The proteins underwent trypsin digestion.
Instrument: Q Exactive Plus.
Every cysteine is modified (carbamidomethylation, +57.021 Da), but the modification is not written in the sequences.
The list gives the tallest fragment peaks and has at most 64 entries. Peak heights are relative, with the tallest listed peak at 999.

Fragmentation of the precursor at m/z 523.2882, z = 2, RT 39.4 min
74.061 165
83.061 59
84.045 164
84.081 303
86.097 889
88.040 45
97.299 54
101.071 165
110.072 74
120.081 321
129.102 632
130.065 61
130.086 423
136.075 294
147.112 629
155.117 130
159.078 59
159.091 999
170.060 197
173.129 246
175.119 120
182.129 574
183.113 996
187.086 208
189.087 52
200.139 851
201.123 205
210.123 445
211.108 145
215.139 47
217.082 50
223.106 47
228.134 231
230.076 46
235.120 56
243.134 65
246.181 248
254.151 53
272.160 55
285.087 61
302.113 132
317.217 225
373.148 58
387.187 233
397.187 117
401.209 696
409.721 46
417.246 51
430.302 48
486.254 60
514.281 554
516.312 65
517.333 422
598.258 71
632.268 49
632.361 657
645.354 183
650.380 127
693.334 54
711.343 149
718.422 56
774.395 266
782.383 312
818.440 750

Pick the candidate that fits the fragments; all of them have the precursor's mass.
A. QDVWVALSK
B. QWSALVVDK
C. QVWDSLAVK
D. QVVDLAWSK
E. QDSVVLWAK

Answer: C (QVWDSLAVK).

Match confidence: secure, 99%
Fragment ions:
imm(W)	159.091
int(SL-H2O)	183.113
imm(L/I)	86.097
a2	200.139
y7	818.440
y7-NH3 2+	401.209
y6	632.361
y1-H2O	129.102
y1	147.112
prec-H2O 2+	514.281
b2-H2O	210.123
y1-NH3	130.086
y5	517.333
b7-H2O	782.383
imm(K-NH3)	84.081
y2	246.181
int(SL-CO)	173.129
int(DSLA)	387.187
b2	228.134
y3	317.217
int(SL)	201.123
a1	101.071
imm(Q-NH3)	84.045
b6-H2O	711.343
b2-NH3	211.108
int(WD)	302.113
b3-NH3	397.187
b5-H2O	598.258
int(SLA)	272.160
int(SLA-H2O)	254.151
y4	430.302
y7 2+	409.721
imm(D)	88.040